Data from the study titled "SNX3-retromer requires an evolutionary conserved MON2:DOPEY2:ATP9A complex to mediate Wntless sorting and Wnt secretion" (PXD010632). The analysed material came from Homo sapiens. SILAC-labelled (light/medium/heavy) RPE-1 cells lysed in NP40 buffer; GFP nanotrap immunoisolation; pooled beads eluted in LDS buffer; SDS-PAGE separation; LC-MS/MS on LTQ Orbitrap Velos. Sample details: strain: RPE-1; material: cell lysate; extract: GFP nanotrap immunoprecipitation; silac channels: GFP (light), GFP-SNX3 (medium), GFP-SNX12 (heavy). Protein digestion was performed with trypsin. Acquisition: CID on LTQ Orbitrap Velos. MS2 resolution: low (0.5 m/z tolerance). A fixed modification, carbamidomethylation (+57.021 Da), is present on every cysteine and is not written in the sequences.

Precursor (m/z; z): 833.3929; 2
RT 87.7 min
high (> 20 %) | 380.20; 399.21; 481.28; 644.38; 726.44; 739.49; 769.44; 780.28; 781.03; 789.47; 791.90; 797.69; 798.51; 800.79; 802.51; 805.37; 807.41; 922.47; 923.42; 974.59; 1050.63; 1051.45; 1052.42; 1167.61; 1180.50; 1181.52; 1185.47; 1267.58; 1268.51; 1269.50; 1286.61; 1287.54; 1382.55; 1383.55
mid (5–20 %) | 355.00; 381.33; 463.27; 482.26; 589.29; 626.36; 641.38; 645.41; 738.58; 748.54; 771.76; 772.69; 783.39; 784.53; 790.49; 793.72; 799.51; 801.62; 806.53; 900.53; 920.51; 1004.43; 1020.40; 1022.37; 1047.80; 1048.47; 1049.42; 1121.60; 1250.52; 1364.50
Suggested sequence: LGLDSEEDYYTPQK[Label:13C(6)15N(2)]
Confidence in the match: 99%
Modified residues: a heavy SILAC label on K14; Monoisotopic mass: 1664.7661 Da; Precursor error: +3.1 ppm; Explained intensity: 54%; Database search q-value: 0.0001; Residues the ladder does not order: L1-G2, P12-K14
Ion assignments: 380.20: y3 +PQK[Label:13C(6)15N(2)], 481.28: y4 +T, 644.38: y5 +Y, 807.41: y6 +Y, 922.47: y7 +D, 1051.45: y8 +E, 1180.50: y9 +E, 1267.58: y10 +S, 1382.55: y11 +D, 748.54: y12 2+ +L, 399.21: b4, 1022.37: b9, 1185.47: b10 +Y, 1286.61: b11 +T, 463.27: y4-H2O, 626.36: y5-H2O, 1250.52: y10-NH3, 1004.43: b9-H2O, 381.33: y3 M+1, 482.26: y4 M+1, 645.41: y5 M+1, 923.42: y7 M+1, 1052.42: y8 M+1, 1181.52: y9 M+1, 1268.51: y10 M+1, 1287.54: b11 M+1